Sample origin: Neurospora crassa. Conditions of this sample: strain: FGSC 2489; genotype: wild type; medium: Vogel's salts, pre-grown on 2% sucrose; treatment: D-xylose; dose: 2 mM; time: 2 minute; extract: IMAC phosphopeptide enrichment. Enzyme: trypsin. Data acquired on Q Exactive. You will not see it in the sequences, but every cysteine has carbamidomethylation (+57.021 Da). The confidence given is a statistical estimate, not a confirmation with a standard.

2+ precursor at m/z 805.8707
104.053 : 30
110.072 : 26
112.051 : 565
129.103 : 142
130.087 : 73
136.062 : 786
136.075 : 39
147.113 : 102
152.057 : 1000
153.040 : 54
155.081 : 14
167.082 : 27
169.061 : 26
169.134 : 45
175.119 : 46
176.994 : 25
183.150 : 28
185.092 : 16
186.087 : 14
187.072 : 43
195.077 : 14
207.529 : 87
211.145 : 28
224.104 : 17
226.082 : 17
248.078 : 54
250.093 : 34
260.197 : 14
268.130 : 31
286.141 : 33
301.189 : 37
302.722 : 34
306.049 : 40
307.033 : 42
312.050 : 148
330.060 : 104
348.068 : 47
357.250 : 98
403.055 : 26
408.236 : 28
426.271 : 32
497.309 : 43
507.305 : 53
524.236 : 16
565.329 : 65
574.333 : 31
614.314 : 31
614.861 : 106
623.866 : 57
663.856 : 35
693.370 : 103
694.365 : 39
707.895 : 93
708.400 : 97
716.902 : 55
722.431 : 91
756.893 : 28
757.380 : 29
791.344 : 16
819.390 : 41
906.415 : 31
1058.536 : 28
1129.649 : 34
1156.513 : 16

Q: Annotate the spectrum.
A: 129.10: y_1-H2O, 130.09: y_1-NH3, 147.11: y_1, 169.06: b_2-H2O, 187.07: b_2, 260.20: y_2, 268.13: b_3-H2O, 286.14: b_3, 357.25: y_3, 426.27: y_4-H3PO4, 497.31: y_5-H3PO4, 614.31: y_11-H3PO4²⁺, 663.86: y_12-H3PO4²⁺, 693.37: b_7-H3PO4, 791.34: b_7, 1156.51: b_11-H3PO4

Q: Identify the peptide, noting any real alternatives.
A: ADVPART(ph)PQAS(ph)PLK (0.99)